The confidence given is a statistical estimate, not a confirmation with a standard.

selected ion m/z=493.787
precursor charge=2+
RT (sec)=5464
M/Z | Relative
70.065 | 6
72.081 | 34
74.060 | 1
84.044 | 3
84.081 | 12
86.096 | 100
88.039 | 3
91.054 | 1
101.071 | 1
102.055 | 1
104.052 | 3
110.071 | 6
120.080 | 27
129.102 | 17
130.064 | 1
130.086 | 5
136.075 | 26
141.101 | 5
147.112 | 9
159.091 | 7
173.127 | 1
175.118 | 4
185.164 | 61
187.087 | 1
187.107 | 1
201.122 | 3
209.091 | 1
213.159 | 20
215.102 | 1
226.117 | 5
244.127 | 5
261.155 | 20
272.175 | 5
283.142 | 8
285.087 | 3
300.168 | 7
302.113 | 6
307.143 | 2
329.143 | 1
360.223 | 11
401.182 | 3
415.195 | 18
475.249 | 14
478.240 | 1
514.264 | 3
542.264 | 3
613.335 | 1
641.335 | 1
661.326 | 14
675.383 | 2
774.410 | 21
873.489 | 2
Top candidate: LVLWDVNK
Match probability: 99%
Alternative assignments: nothing close
PTMs: none | Elemental formula: C47H75N11O12 | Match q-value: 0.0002 | Order not shown by the fragments: L1-V2
Fragment annotation:
86.096	imm L/I
185.164	a2
72.081	imm V
774.410	y6
261.155	y2
213.159	b2
415.195	internal LWD
129.102	y1-H2O
661.326	y5
475.249	y4
84.081	imm K-NH3
360.223	y3
147.112	y1
159.091	imm W
300.168	internal LW
302.113	internal WD
272.175	internal LW-CO
244.127	y2-NH3
130.086	y1-NH3
514.264	internal VLWD
88.039	imm D
401.182	internal WDV
187.107	internal DV-CO
215.102	internal DV
329.143	internal DVN

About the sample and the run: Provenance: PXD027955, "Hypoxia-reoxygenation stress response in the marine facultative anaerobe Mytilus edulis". The sample derives from Mytilus edulis. Sample details: material: digestive gland mitochondria; extract: phosphoprotein enrichment; treatment: hypoxia-reoxygenation (10 min anoxia, 15 min reoxygenation). Digested with trypsin. Instrument used: Q Exactive.